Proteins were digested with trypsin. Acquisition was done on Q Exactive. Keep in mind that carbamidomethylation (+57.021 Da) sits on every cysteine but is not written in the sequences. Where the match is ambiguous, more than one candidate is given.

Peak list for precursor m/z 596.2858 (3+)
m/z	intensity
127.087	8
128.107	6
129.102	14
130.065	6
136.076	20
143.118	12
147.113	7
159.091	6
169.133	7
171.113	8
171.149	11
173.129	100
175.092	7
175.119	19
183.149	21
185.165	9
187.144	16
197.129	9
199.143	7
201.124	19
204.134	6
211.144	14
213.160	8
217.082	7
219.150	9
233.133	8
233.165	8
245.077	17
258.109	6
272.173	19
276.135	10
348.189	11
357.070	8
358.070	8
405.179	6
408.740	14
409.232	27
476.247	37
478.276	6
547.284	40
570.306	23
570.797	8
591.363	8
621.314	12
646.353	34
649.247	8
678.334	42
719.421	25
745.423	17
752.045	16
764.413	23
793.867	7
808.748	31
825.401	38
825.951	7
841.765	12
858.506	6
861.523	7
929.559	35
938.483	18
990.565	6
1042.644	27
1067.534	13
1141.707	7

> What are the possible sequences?
TVDEFQELFGPDHPR
ID confidence: confident
Next best: none in contention

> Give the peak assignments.
173.13  a2
175.12  y1
201.12  b2
272.17  y2
405.18  int(EFQ)
409.23  y3
621.31  y5
678.33  y6
793.87  y13^2+
825.40  y7
938.48  y8
1067.53  y9